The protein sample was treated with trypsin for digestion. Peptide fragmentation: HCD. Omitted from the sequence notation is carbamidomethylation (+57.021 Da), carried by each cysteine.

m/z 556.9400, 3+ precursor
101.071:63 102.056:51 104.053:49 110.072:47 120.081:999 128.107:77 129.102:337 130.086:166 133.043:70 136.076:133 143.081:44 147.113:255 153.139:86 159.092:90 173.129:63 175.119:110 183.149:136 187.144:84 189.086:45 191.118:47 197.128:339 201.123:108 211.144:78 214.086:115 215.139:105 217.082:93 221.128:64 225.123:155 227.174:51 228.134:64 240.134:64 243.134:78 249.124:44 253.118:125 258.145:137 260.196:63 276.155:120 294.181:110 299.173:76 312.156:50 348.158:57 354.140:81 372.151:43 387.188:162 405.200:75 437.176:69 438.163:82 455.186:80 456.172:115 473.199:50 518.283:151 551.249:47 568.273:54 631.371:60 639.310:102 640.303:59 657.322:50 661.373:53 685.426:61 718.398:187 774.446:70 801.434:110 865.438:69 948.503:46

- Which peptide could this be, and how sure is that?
  QGADTLAFM[+15.9949]SLLEEK
Conf.: 0.90

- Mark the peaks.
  [(120.081, "immonium F"), (197.128, "int. TL-H2O"), (129.102, "y1-H2O"), (147.113, "y1"), (718.398, "y6"), (130.086, "y1-NH3"), (387.188, "y3-H2O"), (225.123, "int. LE-H2O"), (518.283, "y4"), (258.145, "y2-H2O"), (276.155, "y2"), (456.172, "b5-NH3"), (801.434, "y7-CH4SO"), (201.123, "int. SL"), (215.139, "int. TL"), (639.310, "b7-H2O"), (217.082, "int. DT"), (187.144, "int. TL-CO"), (354.140, "b4-H2O"), (455.186, "b5-H2O"), (243.134, "int. LE"), (405.200, "y3"), (865.438, "y7"), (173.129, "int. SL-CO"), (101.071, "a1"), (631.371, "y5"), (640.303, "b7-NH3"), (348.158, "int. M[+15.9949]SL"), (568.273, "b6-H2O"), (227.174, "int. LL"), (102.056, "immonium E"), (657.322, "b7"), (473.199, "b5"), (104.053, "immonium M"), (948.503, "y8-CH4SO"), (189.086, "int. DT-CO"), (372.151, "b4")]

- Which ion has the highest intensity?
  That's immonium F at m/z 120.081, in other words the immonium ion of phenylalanine.

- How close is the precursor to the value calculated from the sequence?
  Computed m/z 556.9432, giving -5.7 ppm error.